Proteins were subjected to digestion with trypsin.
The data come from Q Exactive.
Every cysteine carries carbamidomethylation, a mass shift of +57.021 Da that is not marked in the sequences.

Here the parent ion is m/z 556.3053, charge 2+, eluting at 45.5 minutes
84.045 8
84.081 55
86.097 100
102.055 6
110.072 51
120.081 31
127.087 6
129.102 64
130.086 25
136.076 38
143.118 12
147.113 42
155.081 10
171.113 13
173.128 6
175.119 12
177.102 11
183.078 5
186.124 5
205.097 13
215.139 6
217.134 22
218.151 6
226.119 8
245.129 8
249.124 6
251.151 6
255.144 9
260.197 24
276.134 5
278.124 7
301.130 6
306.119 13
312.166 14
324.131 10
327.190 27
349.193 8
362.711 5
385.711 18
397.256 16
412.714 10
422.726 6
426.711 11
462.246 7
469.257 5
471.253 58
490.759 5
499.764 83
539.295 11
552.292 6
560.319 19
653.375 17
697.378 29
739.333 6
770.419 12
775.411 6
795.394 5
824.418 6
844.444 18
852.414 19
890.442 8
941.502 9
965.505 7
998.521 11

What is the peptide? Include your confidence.
1) LGPFHYHLK | 99%

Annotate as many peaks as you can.
147.113 is y1, 260.197 is y2, 397.256 is y3, 560.319 is y4, 697.378 is y5, 349.193 is y5^2, 844.444 is y6, 422.726 is y6^2, 941.502 is y7, 471.253 is y7^2, 998.521 is y8, 499.764 is y8^2, 171.113 is b2, 552.292 is b5, 852.414 is b7, 426.711 is b7^2, 965.505 is b8, 129.102 is y1-H2O, 130.086 is y1-NH3, 143.118 is a2, 824.418 is a7, 127.087 is int(GP-CO), 155.081 is int(GP), 217.134 is int(PF-CO), 245.129 is int(PF), 251.151 is int(HL), 301.130 is int(HY), 795.394 is int(PFHYHL), 84.081 is immonium K-NH3, 86.097 is immonium L/I, 110.072 is immonium H, 120.081 is immonium F, 136.076 is immonium Y